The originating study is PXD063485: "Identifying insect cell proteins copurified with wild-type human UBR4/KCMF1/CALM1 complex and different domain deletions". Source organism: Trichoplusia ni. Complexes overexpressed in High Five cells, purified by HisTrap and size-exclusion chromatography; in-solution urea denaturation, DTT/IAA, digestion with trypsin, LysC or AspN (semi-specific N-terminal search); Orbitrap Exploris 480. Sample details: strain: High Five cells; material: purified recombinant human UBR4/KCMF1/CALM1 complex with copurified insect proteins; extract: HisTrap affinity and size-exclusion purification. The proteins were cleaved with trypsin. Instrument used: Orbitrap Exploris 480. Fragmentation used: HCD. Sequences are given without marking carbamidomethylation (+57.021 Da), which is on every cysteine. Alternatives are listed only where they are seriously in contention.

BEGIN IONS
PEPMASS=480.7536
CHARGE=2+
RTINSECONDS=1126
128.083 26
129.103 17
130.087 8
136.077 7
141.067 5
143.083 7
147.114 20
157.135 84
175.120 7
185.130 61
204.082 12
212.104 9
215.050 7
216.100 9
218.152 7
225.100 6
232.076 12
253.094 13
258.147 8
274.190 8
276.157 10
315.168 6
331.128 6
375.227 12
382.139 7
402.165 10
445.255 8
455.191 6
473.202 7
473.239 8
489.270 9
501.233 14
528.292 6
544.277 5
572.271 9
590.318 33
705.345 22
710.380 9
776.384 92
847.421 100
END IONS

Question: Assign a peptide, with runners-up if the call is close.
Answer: IAADTNVEK [confident, 99%]

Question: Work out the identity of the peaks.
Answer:
- y1, 147.11
- y2, 276.16
- y3, 375.23
- y4, 489.27
- y5, 590.32
- y6, 705.35
- y7, 776.38
- y8, 847.42
- b2, 185.13
- y1-H2O, 129.10
- y1-NH3, 130.09
- y2-H2O, 258.15
- a2, 157.14
- internal AA, 143.08
- internal TN, 216.10
- internal TNV, 315.17
- internal DTN, 331.13
- internal ADTN, 402.17